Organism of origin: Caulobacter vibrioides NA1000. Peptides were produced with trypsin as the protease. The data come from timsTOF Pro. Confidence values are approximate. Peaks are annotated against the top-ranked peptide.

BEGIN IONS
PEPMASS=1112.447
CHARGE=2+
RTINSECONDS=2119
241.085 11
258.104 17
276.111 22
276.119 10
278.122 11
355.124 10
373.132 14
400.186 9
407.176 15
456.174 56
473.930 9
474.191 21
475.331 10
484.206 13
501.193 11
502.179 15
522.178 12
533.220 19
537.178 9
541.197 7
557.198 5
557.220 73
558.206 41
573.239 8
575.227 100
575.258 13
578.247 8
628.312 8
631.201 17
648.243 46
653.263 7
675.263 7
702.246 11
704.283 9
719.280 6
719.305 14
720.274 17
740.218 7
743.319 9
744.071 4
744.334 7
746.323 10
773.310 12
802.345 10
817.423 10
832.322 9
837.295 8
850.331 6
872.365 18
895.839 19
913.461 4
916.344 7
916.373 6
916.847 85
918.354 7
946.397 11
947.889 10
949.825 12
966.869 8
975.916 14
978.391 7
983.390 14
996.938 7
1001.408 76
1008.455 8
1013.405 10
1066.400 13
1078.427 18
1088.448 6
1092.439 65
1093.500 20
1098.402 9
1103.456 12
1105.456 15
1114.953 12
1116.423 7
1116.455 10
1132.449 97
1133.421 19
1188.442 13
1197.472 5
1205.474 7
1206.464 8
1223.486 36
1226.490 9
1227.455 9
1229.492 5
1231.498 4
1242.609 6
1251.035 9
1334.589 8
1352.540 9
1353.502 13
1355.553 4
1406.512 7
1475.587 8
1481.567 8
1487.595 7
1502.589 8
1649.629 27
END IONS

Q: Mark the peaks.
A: 276.12 is y2+, 533.22 is y5+, 648.24 is y6+, 719.28 is y7+, 1092.44 is y10+, 1223.49 is y11+, 1352.54 is y12+, 1481.57 is y13+, 474.19 is b4+, 575.23 is b5+, 743.32 is b7+, 872.37 is b8+, 1001.41 is b9+, 1132.45 is b10+, 1229.49 is b11+, 258.10 is y2-H2O+, 400.19 is y4-H2O+, 702.25 is y7-NH3+, 1205.47 is y11-H2O+, 1206.46 is y11-NH3+, 456.17 is b4-H2O+, 557.22 is b5-H2O+, 558.21 is b5-NH3+, 983.39 is b9-H2O+, 1487.60 is b13-H2O+, 1103.46 is prec-H2O++, 355.12 is internal DEQ-H2O, 373.13 is internal DEQ, 675.26 is internal PFEADD

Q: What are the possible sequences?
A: TDEQTPAEEMPFEADDAAQE
P(correct): 99%
Other possibilities: none found